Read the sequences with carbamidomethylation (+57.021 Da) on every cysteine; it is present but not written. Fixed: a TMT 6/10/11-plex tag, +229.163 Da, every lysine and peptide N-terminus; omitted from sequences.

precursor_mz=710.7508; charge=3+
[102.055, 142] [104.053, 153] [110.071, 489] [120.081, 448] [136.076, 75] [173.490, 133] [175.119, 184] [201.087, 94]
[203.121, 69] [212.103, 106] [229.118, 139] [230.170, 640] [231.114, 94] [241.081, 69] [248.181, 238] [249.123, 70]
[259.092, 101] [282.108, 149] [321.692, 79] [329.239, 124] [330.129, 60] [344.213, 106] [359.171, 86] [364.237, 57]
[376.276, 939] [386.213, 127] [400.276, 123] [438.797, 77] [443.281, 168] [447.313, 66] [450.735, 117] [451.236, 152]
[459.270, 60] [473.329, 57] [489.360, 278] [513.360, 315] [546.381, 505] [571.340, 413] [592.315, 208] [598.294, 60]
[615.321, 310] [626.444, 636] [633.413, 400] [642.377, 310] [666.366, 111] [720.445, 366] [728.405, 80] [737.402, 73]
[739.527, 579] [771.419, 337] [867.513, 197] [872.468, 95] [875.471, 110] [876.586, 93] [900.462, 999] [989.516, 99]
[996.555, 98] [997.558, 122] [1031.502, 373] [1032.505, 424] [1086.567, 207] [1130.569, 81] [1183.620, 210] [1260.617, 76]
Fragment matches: 175.119 is y1, 615.321 is y5, 728.405 is y6, 875.471 is y7, 989.516 is y8, 1086.567 is y9, 1183.620 is y10, 592.315 is y10++, 329.239 is b1, 400.276 is b2, 513.360 is b3, 626.444 is b4, 739.527 is b5, 876.586 is b6, 438.797 is b6++, 386.213 is y3-H2O, 598.294 is y5-NH3, 359.171 is internal-PNF, 666.366 is internal-PPNFLP, 110.071 is immonium H, 120.081 is immonium F, 230.170 is cleaved tag
Leading candidate: VALLIHAPPNFLPNTQR (99%)
Modified residues: only the fixed ones; Molecular formula: C96[13C]4H161N26[15N]O24; Error: -0.3 ppm; Measured neutral mass: 2129.231 Da; Order not shown by the fragments: P13-Q16

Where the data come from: Taxonomy: Sus scrofa domesticus. Sample conditions: strain: Large White; material: myocardial tissue. Cleavage enzyme: trypsin. The peptide ions were fragmented by HCD; the mass spectrometer was Orbitrap Fusion.